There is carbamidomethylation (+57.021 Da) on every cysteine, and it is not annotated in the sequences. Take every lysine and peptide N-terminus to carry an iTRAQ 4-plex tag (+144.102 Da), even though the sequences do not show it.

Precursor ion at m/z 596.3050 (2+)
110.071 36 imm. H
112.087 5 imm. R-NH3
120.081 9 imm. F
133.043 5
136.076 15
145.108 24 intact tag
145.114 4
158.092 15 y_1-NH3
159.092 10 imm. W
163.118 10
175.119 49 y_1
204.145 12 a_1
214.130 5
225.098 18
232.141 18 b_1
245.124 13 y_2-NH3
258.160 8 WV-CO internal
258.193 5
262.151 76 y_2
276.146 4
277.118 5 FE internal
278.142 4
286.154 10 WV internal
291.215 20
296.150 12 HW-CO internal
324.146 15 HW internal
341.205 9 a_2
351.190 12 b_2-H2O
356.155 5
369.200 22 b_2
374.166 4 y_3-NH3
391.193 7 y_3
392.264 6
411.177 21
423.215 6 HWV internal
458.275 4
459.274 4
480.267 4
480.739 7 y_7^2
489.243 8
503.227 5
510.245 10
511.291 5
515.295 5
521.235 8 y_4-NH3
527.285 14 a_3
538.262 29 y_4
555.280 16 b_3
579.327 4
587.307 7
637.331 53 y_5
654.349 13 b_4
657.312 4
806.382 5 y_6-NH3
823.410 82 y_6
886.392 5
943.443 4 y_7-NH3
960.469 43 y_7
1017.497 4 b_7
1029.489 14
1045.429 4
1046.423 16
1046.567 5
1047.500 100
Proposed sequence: SHWVFESR [0.99]
Elemental formula: C52[13C]3H78N15[15N]O14 | Precursor error: +0.0 ppm | Explained intensity: 67% | Bonds covered: 7 of 7 | Residues the ladder does not order: none

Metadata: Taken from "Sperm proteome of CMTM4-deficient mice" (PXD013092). Organism of origin: Mus musculus. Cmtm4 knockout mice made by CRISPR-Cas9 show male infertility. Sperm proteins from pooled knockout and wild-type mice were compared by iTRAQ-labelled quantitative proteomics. Experimental condition: material: sperm; itraq mix: Cmtm4 knockout and wild type. The digestion used trypsin. Instrument = Q Exactive.